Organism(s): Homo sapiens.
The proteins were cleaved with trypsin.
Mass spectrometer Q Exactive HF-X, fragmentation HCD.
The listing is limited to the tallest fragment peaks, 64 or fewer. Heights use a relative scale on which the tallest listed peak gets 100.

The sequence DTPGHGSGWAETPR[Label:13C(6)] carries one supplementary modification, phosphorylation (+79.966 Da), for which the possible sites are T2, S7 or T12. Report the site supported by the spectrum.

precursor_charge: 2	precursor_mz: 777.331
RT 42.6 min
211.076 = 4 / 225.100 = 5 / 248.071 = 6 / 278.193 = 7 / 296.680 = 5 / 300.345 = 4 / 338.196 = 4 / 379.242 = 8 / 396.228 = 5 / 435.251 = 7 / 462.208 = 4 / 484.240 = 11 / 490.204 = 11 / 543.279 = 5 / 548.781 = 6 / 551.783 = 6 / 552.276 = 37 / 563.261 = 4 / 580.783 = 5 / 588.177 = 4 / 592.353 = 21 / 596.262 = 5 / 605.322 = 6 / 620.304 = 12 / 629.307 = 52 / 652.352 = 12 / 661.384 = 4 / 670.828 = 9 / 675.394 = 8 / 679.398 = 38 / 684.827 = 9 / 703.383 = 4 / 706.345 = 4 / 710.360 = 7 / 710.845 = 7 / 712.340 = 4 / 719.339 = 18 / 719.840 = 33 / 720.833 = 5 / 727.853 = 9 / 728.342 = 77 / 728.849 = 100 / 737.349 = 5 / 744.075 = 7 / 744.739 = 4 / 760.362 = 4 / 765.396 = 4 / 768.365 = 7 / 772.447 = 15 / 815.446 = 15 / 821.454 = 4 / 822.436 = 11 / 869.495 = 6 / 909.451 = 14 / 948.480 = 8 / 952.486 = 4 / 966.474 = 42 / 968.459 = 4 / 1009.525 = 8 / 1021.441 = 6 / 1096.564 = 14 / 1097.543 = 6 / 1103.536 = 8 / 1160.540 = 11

The modification must be on T2, not on S7, to fit y10++ at 552.276, y12++ at 629.307 and y9 at 966.474. When tested against y10++ at 552.276, y12++ at 629.307 and y9 at 966.474, the placement at T2 holds and the placement at T12 does not. The site of modification is T2; the peptide is DT[Phospho]PGHGSGWAETPR[Label:13C(6)].

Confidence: high
Interpreted peaks: 278.19 y2, 379.24 y3, 765.40 y6, 822.44 y7, 909.45 y8, 966.47 y9, 1103.54 y10, 552.28 y10++, 1160.54 y11, 580.78 y11++, 629.31 y12++, 588.18 b5, 948.48 y9-H2O, 620.30 y12-H2O++, 670.83 y13-H3PO4++, 490.20 b5-H3PO4, 728.34 prec-H3PO4++, 728.85 prec-H3PO4++ 13C